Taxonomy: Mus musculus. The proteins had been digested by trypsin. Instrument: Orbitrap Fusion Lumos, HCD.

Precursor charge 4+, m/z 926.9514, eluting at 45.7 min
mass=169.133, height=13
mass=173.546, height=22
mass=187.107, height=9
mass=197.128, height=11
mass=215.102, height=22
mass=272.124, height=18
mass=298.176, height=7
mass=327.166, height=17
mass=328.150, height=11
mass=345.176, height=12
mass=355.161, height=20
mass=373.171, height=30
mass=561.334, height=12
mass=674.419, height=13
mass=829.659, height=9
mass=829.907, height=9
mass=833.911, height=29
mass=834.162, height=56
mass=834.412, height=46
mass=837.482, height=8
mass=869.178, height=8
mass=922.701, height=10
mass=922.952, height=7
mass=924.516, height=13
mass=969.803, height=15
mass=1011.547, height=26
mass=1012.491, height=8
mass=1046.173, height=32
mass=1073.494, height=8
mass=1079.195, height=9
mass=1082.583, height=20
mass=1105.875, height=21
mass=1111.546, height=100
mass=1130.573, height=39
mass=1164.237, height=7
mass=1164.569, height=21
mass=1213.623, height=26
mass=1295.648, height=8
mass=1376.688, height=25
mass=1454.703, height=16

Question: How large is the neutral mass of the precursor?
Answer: 3703.776 Da. Working: subtract the proton mass 1.00728 from the m/z, then multiply by 4.

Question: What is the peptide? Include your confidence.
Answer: VDGTPVTQGMETTQPSKQSNNKYMASSYLTLTAR (prob. 99%)

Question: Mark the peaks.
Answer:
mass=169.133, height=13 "internal PV-CO"
mass=173.546, height=22 "?"
mass=187.107, height=9 "a2+"
mass=197.128, height=11 "internal PV"
mass=215.102, height=22 "b2+"
mass=272.124, height=18 "b3+"
mass=298.176, height=7 "internal TPV"
mass=327.166, height=17 "internal TQP"
mass=328.150, height=11 "?"
mass=345.176, height=12 "a4+"
mass=355.161, height=20 "b4-H2O+"
mass=373.171, height=30 "b4+"
mass=561.334, height=12 "y5+"
mass=674.419, height=13 "y6+"
mass=829.659, height=9 "?"
mass=829.907, height=9 "?"
mass=833.911, height=29 "?"
mass=834.162, height=56 "?"
mass=834.412, height=46 "?"
mass=837.482, height=8 "y7+"
mass=869.178, height=8 "?"
mass=922.701, height=10 "parent-NH3++++"
mass=922.952, height=7 "parent-NH3++++ 13C"
mass=924.516, height=13 "y8+"
mass=969.803, height=15 "y26+++"
mass=1011.547, height=26 "y9+"
mass=1012.491, height=8 "y27+++"
mass=1046.173, height=32 "y28+++"
mass=1073.494, height=8 "?"
mass=1079.195, height=9 "y29+++"
mass=1082.583, height=20 "y10+"
mass=1105.875, height=21 "?"
mass=1111.546, height=100 "y30+++"
mass=1130.573, height=39 "y20++"
mass=1164.237, height=7 "y32+++"
mass=1164.569, height=21 "y32+++ 13C"
mass=1213.623, height=26 "y11+"
mass=1295.648, height=8 "y23++"
mass=1376.688, height=25 "y12+"
mass=1454.703, height=16 "?"

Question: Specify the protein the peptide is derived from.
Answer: Ig lambda-1 chain C region (P01843), residues 43 to 76 (shared; other genes: 4).

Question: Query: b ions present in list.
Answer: b2, b3 and b4.